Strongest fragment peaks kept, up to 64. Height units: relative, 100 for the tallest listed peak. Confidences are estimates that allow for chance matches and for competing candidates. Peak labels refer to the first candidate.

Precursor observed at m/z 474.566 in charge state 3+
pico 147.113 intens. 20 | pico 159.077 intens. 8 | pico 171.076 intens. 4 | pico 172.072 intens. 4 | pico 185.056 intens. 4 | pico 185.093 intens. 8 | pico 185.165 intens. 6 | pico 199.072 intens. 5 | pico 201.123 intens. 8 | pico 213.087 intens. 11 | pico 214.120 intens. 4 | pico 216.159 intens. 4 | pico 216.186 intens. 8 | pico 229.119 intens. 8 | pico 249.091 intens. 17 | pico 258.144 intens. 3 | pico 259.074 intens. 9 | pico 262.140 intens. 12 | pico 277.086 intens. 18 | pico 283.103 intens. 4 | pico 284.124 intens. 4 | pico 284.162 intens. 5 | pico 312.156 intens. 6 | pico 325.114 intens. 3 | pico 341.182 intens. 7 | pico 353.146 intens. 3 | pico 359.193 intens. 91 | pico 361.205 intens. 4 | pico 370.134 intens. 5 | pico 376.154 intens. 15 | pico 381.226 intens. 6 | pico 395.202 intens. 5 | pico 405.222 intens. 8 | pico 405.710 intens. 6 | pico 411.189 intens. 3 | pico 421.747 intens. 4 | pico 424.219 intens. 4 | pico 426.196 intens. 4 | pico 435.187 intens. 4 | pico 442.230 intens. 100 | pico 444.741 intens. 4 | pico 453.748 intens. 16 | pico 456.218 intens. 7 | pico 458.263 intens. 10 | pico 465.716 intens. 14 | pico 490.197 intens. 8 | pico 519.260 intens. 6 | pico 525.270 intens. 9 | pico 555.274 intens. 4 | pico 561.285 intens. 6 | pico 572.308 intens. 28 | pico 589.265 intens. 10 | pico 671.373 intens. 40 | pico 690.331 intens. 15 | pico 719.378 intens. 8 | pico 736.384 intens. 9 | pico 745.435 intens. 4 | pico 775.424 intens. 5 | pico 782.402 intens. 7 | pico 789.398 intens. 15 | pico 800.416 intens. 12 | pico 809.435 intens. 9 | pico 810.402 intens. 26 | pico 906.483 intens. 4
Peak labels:
ion	m/z
y1 +K	147.11
y3 +PH	381.23
y7	809.44
y7²⁺	405.22
y8 +P	906.48
y8²⁺	453.75
y7-CH4SO	745.44
y8-CH4SO²⁺	421.75
b2-H2O	199.07
b4-H2O	370.13
Peptide call: ESGNQPPAM[+15.9949]LPHK [0.90]
Mods: oxidation on M9
Chemical formula: C60H96N18O20S
Bonds covered: 4 of 12
Protein match: Glutathione S-transferase kappa (GSTK1, A0AAA9TW47)
Position in protein: 50-62
Taxon: Bos taurus
Measured neutral mass: 1420.676 Da
Probable second peptide in the scan: M[+15.9949]EVNVPDK/2 at m/z 474.23, with y2 262.14, b2 277.09, y3 359.19, b3 376.15, y4 458.26, b4 490.20, y5 572.31, b5 589.27, y6 671.37, y7 800.42

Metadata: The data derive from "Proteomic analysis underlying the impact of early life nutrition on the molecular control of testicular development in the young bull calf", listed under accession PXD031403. Sample species: Bos taurus. Sample details: material: testes parenchyma. Peptides were generated by digestion with trypsin. Recorded with HCD fragmentation (instrument: Q Exactive).